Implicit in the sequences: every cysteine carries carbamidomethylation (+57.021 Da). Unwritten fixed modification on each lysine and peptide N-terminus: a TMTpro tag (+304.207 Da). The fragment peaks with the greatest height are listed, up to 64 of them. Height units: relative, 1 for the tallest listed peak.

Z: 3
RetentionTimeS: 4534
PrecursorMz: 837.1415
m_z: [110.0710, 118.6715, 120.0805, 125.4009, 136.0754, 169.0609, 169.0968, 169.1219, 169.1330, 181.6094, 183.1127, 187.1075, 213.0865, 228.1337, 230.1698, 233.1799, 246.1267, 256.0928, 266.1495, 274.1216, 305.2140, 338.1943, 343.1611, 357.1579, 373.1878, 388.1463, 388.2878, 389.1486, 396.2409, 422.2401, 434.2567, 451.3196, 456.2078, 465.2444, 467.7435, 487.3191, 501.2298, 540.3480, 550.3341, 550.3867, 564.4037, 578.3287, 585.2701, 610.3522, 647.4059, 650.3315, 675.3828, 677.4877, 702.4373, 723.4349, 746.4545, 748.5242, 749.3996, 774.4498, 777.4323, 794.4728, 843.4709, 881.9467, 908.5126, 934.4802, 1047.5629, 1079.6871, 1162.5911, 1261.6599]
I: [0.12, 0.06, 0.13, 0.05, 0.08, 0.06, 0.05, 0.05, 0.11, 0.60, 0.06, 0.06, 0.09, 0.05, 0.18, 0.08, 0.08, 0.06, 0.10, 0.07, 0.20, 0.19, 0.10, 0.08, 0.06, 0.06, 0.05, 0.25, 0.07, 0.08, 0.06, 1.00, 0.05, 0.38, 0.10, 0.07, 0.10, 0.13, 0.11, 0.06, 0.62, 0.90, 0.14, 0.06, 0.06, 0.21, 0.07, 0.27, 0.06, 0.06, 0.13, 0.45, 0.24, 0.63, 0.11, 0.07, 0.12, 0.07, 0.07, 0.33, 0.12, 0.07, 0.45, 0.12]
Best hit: CLPVCIDVGTDNIALLK
Match confidence: 99%
Calculated monoisotopic mass: 2508.3941 Da
Precursor error: +3.4 ppm
Bonds covered: 12 of 16
Protein: NAD-dependent malic enzyme, mitochondrial (ME2, P23368)
Protein positions: 198-214
Species: Homo sapiens
Observed mass: 2508.403 Da
Fragment ions:
451.3196,y1
564.4037,y2
677.4877,y3
748.5242,y4
465.2444,b1
578.3287,b2
675.3828,b3
774.4498,b4
934.4802,b5
1047.5629,b6
1162.5911,b7
1261.6599,b8
550.3341,a2
746.4545,a4
228.1337,int NI
246.1267,int CI-CO
274.1216,int CI
343.1611,int DNI
357.1579,int PVC
373.1878,int VCI
388.1463,int GTDN
389.1486,int CID
585.2701,int PVCID
305.2140,intact tag

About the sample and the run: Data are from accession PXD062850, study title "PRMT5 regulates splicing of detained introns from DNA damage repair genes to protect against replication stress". Taxon: Homo sapiens. Recorded for this sample: material: Merkel cell carcinoma cells. Digested with trypsin. The fragmentation method was HCD, and the measurements were made on Orbitrap Eclipse.